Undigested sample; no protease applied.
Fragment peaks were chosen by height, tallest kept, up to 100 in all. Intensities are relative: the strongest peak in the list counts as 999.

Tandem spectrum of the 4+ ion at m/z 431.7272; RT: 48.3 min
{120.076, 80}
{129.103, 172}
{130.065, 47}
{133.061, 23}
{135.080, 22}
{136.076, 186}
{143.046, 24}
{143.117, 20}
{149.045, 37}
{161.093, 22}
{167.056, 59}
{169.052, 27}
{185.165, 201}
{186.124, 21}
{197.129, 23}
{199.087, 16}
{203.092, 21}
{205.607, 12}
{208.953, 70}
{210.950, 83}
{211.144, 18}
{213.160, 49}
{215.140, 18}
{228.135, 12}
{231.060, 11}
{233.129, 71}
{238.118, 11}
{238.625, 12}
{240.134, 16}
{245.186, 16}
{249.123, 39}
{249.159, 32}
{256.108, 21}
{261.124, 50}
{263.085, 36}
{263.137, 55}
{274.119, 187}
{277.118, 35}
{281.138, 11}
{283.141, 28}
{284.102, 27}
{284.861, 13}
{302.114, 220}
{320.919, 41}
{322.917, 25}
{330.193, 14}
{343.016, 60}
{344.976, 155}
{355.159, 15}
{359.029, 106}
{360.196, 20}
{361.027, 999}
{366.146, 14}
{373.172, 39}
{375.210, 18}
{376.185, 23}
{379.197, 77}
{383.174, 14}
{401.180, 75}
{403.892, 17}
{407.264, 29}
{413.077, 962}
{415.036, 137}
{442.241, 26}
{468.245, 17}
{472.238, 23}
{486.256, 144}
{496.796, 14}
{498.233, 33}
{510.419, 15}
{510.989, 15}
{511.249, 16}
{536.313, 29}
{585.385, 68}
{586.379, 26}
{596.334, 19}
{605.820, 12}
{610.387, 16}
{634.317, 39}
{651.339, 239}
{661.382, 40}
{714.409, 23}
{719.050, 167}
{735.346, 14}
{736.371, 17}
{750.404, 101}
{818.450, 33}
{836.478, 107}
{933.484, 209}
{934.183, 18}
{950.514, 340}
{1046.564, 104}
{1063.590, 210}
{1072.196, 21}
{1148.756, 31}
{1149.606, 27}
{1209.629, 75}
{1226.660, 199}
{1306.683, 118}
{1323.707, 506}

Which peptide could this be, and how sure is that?
DWVPYINGKFKKDN
Confidence in the match: very high, 99%
Lower-ranked matches: -

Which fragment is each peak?
133.061	y1
136.076	Imm-Y
231.060	y2-NH3
274.119	a2
284.102	b2-H2O
302.114	b2
376.185	y3
383.174	b3-H2O
401.180	b3
498.233	b4
634.317	y5-NH3
651.339	y5
818.450	y7-H2O
836.478	y7
933.484	y8-NH3
950.514	y8
1046.564	y9-NH3
1063.590	y9
1209.629	y10-NH3
1226.660	y10
1306.683	y11-NH3
1323.707	y11

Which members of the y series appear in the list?
y1, y3, y5, y7, y8, y9, y10 and y11.

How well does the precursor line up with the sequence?
Referenced to the computed m/z of 431.7255, the error is +3.9 ppm.

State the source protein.
Cytochrome b-c1 complex subunit 10 (UQCR11, O14957), residues 43 to 56.

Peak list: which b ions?
b2, b3 and b4.